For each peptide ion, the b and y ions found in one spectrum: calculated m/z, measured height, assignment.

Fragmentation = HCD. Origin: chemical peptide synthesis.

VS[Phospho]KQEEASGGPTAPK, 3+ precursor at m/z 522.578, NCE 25
'147.113','3' <y1>
'244.166','30' <y2>
'257.155','14' <y5^2+>
'267.074','2' <b2>
'285.666','8' <y6^2+>
'314.177','5' <y7^2+>
'315.203','7' <y3>
'326.639','5' <b5^2+>
'357.693','31' <y8^2+>
'391.160','20' <b6^2+>
'393.211','8' <y9^2+>
'416.250','3' <y4>
'426.679','30' <b7^2+>
'470.195','11' <b8^2+>
'498.705','2' <b9^2+>
'513.303','22' <y5>
'522.254','59' <y11^2+>
'527.216','4' <b10^2+>
'570.325','28' <y6>
'586.283','3' <y12^2+>
'627.346','91' <y7>
'650.331','6' <y13^2+>
'652.270','2' <b5>
'714.378','100' <y8>
'733.830','15' <y14^2+>
'781.313','5' <b6>
'785.415','37' <y9>
'852.350','3' <b7>
'914.458','4' <y10>

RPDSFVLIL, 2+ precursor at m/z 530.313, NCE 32
'132.102','8' <y1>
'245.186','12' <y2>
'254.161','2' <b2>
'351.682','3' <b6^2+>
'369.188','4' <b3>
'408.224','3' <b7^2+>
'456.220','1' <b4>
'603.289','16' <b5>
'702.357','58' <b6>
'815.441','100' <b7>
'928.525','12' <b8>

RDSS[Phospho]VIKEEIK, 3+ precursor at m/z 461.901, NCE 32
'147.113','100' <y1>
'260.197','60' <y2>
'272.135','19' <b2>
'323.692','11' <y5^2+>
'380.234','16' <y6^2+>
'498.232','11' <b8^2+>
'518.282','60' <y4>
'562.753','14' <b9^2+>
'625.234','30' <b5>
'646.377','96' <y5>
'738.318','33' <b6>
'759.461','30' <y6>

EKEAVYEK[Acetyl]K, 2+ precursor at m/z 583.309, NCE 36
'147.113','14' <y1>
'258.145','13' <b2>
'317.218','100' <y2>
'387.187','19' <b3>
'446.261','28' <y3>
'458.225','4' <b4>
'518.787','10' <y8^2+>
'557.293','3' <b5>
'609.324','74' <y4>
'708.393','35' <y5>
'720.356','2' <b6>
'779.430','47' <y6>
'849.399','2' <b7>
'908.472','49' <y7>